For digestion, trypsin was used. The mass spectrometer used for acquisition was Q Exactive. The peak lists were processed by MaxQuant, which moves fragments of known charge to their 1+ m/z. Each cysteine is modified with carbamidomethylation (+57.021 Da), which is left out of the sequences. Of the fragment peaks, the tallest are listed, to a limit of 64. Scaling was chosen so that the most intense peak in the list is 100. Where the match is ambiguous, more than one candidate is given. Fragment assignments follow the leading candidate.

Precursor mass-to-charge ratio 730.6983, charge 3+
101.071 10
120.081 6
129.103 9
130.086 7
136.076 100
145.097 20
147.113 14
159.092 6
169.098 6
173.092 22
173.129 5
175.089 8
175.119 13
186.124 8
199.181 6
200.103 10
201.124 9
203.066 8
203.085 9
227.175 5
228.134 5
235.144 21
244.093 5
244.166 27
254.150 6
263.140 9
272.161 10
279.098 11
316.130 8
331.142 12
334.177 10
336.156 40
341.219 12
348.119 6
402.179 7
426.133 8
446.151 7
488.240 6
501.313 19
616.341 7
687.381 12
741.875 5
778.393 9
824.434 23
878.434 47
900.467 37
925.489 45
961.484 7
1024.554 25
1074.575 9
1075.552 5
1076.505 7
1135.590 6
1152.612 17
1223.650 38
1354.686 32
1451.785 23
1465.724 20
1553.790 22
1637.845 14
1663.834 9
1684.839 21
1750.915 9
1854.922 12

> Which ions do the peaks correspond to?
101.071 → immonium Q
136.076 → immonium Y
145.097 → a2
173.092 → b2
173.129 → VT-CO internal
175.089 → AM-CO internal
175.119 → y1
200.103 → AQ internal
201.124 → VT internal
203.085 → AM internal
228.134 → QV internal
235.144 → YV-CO internal
263.140 → YV internal
331.142 → MAQ internal
334.177 → AYV internal
336.156 → b3
402.179 → AMAQ internal
501.313 → y5
616.341 → y6
687.381 → y7
741.875 → y14²⁺
824.434 → y8
878.434 → y17²⁺
925.489 → y9
1024.554 → y10
1135.590 → y11-NH3
1152.612 → y11
1223.650 → y12
1354.686 → y13
1465.724 → y14-NH3
1553.790 → y15
1684.839 → y16
1854.922 → y18

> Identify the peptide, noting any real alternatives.
TAYVAMAQMAQVTHADALAAR
Posterior probability: 0.99

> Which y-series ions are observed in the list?
y1, y5, y6, y7, y8, y9, y10, y11, y12, y13, y14, y15, y16, y17 and y18.

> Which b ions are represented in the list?
b2 and b3.

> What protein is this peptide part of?
Protein phosphatase 2C, putative (Tb06.28P18.780, Q585N1), residues 302 to 322.

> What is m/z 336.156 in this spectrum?
The ion at m/z 336.156 is b3, corresponding to the first 3 residues (TAY), charge 1+.